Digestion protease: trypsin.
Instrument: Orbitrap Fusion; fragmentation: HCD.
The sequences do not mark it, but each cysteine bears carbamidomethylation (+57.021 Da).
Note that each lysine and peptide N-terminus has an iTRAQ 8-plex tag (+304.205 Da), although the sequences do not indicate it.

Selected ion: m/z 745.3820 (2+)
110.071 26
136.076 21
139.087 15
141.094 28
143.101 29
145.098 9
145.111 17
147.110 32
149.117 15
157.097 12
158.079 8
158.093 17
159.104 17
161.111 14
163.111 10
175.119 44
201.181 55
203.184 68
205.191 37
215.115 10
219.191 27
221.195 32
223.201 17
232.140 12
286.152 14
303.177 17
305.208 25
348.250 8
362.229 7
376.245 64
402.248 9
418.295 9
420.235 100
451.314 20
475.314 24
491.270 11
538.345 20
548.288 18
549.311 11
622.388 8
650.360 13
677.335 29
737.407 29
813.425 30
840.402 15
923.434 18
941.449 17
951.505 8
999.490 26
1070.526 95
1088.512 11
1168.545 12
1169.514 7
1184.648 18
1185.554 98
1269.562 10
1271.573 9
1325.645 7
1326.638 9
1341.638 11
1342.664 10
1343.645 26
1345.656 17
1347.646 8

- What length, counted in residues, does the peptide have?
  11 amino acid residues.

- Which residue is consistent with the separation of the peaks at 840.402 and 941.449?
  The gap comes to 101.047. The residue that fits is threonine (T), residue mass 101.048.

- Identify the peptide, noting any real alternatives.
  #1 DAGEYTFVAGR [very strong]

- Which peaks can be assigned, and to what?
  b1 (420.235); y10 (1070.526); y1 (175.119); y7 (813.425); b4 (677.335); y9 (999.490); Imm-Y (136.076); b6-H2O (923.434); b3 (548.288); y3 (303.177); b6 (941.449); y1-NH3 (158.093); b5 (840.402); y3-NH3 (286.152); y6 (650.360); y2 (232.140); b7 (1088.512); y5 (549.311); b2 (491.270); y2-NH3 (215.115); y4 (402.248)

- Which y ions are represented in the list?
  y1, y2, y3, y4, y5, y6, y7, y9 and y10.